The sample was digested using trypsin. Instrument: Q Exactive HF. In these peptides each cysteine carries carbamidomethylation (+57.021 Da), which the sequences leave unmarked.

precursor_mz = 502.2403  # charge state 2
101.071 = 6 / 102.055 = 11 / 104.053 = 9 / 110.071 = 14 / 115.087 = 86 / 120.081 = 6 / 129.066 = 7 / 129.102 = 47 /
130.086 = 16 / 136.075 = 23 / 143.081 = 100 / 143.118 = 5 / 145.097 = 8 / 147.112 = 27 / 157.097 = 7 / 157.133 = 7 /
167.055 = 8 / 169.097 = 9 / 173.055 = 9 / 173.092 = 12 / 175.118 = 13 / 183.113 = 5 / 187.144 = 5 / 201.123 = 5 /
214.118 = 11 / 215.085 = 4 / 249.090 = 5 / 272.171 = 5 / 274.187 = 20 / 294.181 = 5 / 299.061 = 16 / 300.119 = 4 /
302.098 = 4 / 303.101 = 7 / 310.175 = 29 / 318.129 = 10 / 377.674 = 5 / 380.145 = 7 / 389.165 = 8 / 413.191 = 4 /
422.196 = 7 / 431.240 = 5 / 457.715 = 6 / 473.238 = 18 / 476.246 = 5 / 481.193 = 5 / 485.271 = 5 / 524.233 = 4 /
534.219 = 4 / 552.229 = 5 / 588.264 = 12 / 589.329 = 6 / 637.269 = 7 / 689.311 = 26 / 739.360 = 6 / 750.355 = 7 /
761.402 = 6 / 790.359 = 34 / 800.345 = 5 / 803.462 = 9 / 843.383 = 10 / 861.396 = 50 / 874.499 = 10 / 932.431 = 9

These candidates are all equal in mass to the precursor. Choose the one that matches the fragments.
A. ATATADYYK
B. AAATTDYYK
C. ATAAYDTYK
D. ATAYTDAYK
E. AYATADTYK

Option B: AAATTDYYK. Matched b and y ions: 6 for A, 10 for B, 5 for C, 4 for D and 3 for E.

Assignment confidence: 0.99
Peaks accounted for: a2 (115.087) | y1-H2O (129.102) | y1-NH3 (130.086) | immonium Y (136.075) | b2 (143.081) | internal AT-CO (145.097) | y1 (147.112) | internal AT (173.092) | b3 (214.118) | internal TTD-H2O (300.119) | y2 (310.175) | internal TTD (318.129) | internal TDY (380.145) | internal ATTD (389.165) | y7-H2O(2+) (422.196) | y8-H2O(2+) (457.715) | y3 (473.238) | internal TTDY (481.193) | y4 (588.264) | y5 (689.311) | y6 (790.359) | y7-H2O (843.383) | y7 (861.396) | y8 (932.431)